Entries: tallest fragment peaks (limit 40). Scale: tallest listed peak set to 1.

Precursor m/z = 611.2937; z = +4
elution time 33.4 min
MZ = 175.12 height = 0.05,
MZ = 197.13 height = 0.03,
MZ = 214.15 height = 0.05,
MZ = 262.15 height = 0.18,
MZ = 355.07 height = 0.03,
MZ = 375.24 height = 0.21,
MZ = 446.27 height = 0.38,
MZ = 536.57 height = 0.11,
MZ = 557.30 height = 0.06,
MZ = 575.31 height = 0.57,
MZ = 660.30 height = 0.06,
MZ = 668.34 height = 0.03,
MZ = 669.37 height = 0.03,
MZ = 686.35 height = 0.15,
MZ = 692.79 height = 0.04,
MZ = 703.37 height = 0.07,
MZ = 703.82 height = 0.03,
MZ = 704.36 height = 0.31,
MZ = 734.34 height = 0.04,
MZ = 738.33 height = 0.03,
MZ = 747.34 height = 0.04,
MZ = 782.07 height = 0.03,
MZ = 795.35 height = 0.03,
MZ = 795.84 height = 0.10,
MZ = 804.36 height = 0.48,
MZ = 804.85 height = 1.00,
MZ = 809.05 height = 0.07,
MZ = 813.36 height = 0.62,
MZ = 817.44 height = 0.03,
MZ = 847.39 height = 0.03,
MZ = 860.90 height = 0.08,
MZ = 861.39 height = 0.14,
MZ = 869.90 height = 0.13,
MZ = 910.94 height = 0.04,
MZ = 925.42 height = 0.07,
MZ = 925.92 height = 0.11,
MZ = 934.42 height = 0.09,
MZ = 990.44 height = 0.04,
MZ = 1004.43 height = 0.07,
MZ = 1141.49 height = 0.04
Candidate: QINEHSQDRVESSDIQ(+0.98)EALSR [high, 90%]
Elemental formula: C98H160N32O41 | Calculated monoisotopic mass: 2441.1419 Da | Error: +1.6 ppm | Intensity explained: 87% | Cleavages seen: 9 of 20 | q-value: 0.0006 | Order not fixed by the main ion series: Q1-I2, N3-H5, S6-D14
Explained peaks: {"804.85": "b14-NH3++", "813.36": "b14++", "575.31": "y5+", "804.36": "b14-H2O++", "446.27": "y4+", "704.36": "y6+", "375.24": "y3+", "262.15": "y2+", "686.35": "y6-H2O+", "861.39": "b15-NH3++", "869.90": "b15++", "925.92": "b16-NH3++", "934.42": "b16++", "860.90": "b15-H2O++", "925.42": "b16-H2O++", "557.30": "y5-H2O+", "660.30": "b11-NH3++", "175.12": "y1+", "214.15": "a2+", "990.44": "b17-NH3++", "910.94": "y16++", "747.34": "b13-NH3++", "734.34": "y19+++", "703.82": "b12-NH3++", "817.44": "y7+"}

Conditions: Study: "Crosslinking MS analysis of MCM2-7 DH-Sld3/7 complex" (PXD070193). The sample analysed here came from Saccharomyces cerevisiae. Crosslinking mass spectrometry was used to check the 3D organisation of the phosphorylated MCM2-7 double hexamer bound to Sld3-Sld7, especially the flexible Sld3/7 regions, in support of cryo-EM models. A single BS3-crosslinked preparation was digested and fractionated by size exclusion chromatography, and each fraction was analysed by LC-MS/MS, with some fractions injected twice. Conditions of this sample: run type: fraction series; material: purified MCM2-7 double hexamer-Sld3/Sld7 protein complex; treatment: BS3 crosslinking; dose: 5 mM BS3; extract: tryptic peptides, size exclusion enriched crosslinked peptides; fraction: SEC fraction 9. The digesting enzyme was trypsin. Data acquired on Orbitrap Fusion Lumos.